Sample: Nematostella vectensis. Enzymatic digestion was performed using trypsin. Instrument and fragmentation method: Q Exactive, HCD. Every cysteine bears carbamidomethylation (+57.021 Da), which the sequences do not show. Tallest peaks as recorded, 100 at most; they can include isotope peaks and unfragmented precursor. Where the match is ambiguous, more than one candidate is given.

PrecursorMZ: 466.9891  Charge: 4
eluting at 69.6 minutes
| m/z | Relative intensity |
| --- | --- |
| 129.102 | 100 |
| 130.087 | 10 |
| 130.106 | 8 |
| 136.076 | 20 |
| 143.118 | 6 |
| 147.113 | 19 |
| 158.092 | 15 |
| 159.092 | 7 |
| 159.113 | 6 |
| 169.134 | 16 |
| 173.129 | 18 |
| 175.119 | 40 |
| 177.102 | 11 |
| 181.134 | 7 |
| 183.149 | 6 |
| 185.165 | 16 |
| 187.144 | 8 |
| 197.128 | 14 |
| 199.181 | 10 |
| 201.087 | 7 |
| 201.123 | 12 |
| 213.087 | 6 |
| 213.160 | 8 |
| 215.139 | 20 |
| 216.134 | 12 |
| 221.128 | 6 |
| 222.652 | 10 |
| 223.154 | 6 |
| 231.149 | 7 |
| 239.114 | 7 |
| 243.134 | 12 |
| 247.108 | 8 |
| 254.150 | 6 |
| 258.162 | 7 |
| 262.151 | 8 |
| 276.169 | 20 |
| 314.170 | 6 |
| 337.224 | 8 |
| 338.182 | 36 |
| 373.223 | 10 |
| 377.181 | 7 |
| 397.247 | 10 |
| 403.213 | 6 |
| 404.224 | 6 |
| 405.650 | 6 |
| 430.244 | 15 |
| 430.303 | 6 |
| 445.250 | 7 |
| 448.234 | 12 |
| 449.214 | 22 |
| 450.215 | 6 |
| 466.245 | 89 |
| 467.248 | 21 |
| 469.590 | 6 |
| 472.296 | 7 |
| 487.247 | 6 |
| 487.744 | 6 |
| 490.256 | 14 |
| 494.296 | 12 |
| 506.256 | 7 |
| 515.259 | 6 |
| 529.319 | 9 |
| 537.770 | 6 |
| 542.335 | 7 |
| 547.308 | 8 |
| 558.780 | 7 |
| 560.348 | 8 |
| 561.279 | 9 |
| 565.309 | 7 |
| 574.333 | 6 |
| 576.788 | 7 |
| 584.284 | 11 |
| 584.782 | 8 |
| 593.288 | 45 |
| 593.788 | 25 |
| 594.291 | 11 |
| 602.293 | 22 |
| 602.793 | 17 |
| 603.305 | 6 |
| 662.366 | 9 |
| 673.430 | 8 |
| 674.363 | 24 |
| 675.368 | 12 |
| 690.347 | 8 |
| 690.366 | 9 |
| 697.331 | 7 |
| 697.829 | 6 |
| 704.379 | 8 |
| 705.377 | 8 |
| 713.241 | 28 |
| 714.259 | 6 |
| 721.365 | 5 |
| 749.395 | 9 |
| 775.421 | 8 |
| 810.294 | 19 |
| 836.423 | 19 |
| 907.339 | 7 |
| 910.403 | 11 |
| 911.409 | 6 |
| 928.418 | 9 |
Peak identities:
mz,ion
175.119,y1 +R
338.182,y2 +Y
565.309,y4 +VQ
662.366,y5 +P
749.395,y6 +S
836.423,y7 +S
487.247,y8++ +H
537.770,y9++ +T
697.331,y12++ +GFD
276.169,b2 +KF
373.223,b3 +P
472.296,b4 +V
529.319,b5 +G
515.259,b9++
558.780,b10++ +S
602.293,b11++ +S
158.092,y1-NH3
449.214,y3-NH3
258.162,b2-H2O
506.256,b9-H2O++
593.288,b11-H2O++
254.150,internal PVG
136.076,imm(Y)
450.215,y3-NH3 iso1
487.744,y8++ iso1
593.788,b11-H2O++ iso1
594.291,b11-H2O++ iso2
602.793,b11++ iso1
697.829,y12++ iso1
Sequence: KFPVGFDTHSSPVQYR, 99%
PTMs: none
Formula: C86H125N23O24
Monoisotopic mass: 1863.9268 Da
Error: +0.3 ppm
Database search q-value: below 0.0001
From protein: MRH domain-containing protein (NEMVEDRAFT_v1g238581, A7RIP3)
Organism: Nematostella vectensis
Precursor neutral mass: 1863.927 Da
Residues whose order the peaks leave open: K1-F2, F6-D7, V13-Q14